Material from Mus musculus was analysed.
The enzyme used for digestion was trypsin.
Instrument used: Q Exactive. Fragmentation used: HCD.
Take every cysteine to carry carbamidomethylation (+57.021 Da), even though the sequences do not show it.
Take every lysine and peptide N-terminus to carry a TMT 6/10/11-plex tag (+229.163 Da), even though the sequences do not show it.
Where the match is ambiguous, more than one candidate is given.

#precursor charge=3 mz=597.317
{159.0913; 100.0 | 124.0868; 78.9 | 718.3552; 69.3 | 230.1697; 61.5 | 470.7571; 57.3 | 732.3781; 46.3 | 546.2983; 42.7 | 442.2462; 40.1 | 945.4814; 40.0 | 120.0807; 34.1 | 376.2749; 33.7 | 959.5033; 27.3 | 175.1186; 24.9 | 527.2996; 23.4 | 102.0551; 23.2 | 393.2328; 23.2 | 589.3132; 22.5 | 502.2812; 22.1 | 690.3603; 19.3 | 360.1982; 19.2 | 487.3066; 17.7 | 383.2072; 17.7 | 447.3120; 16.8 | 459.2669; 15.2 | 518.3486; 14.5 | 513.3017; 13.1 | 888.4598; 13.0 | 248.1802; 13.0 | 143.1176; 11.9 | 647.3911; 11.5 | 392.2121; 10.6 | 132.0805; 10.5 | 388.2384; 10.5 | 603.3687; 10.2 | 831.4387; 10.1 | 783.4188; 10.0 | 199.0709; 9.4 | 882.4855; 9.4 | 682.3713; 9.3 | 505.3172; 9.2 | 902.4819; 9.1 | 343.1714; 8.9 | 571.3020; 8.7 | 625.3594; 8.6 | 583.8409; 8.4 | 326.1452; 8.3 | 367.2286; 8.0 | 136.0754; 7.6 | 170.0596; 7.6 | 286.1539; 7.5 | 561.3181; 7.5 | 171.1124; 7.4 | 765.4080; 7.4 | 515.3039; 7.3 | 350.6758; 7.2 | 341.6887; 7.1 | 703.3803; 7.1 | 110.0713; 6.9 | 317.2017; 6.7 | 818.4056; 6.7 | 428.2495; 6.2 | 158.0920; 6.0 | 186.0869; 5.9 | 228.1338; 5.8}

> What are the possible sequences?
1. SANSELGGIWSVGQR | almost certain, 99%

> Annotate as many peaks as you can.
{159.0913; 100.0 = W immonium | 124.0868; 78.9 = none | 718.3552; 69.3 = b_5 | 230.1697; 61.5 = tag ion | 470.7571; 57.3 = none | 732.3781; 46.3 = y_6 | 546.2983; 42.7 = y_5 | 442.2462; 40.1 = none | 945.4814; 40.0 = b_8 | 120.0807; 34.1 = none | 376.2749; 33.7 = none | 959.5033; 27.3 = y_9 | 175.1186; 24.9 = y_1 | 527.2996; 23.4 = none | 102.0551; 23.2 = E immonium | 393.2328; 23.2 = none | 589.3132; 22.5 = b_4 | 502.2812; 22.1 = b_3 | 690.3603; 19.3 = a_5 | 360.1982; 19.2 = y_3 | 487.3066; 17.7 = none | 383.2072; 17.7 = none | 447.3120; 16.8 = none | 459.2669; 15.2 = y_4 | 518.3486; 14.5 = none | 513.3017; 13.1 = none | 888.4598; 13.0 = b_7 | 248.1802; 13.0 = none | 143.1176; 11.9 = int LG-CO | 647.3911; 11.5 = none | 392.2121; 10.6 = none | 132.0805; 10.5 = none | 388.2384; 10.5 = b_2 | 603.3687; 10.2 = none | 831.4387; 10.1 = b_6 | 783.4188; 10.0 = none | 199.0709; 9.4 = none | 882.4855; 9.4 = none | 682.3713; 9.3 = none | 505.3172; 9.2 = none | 902.4819; 9.1 = y_8 | 343.1714; 8.9 = y_3-NH3 | 571.3020; 8.7 = b_4-H2O | 625.3594; 8.6 = none | 583.8409; 8.4 = none | 326.1452; 8.3 = none | 367.2286; 8.0 = none | 136.0754; 7.6 = none | 170.0596; 7.6 = none | 286.1539; 7.5 = y_2-NH3 | 561.3181; 7.5 = a_4 | 171.1124; 7.4 = int LG | 765.4080; 7.4 = none | 515.3039; 7.3 = none | 350.6758; 7.2 = none | 341.6887; 7.1 = none | 703.3803; 7.1 = none | 110.0713; 6.9 = none | 317.2017; 6.7 = b_1 | 818.4056; 6.7 = none | 428.2495; 6.2 = none | 158.0920; 6.0 = y_1-NH3 | 186.0869; 5.9 = int AN | 228.1338; 5.8 = int LGG}
Apparently also in the isolation window: HISDTVFLEAAK (3+, m/z 597.01): y_1 376.2749, y_2 447.3120, y_3 518.3486, y_4 647.3911, b_4 682.3713, b_5 783.4188, b_6 882.4855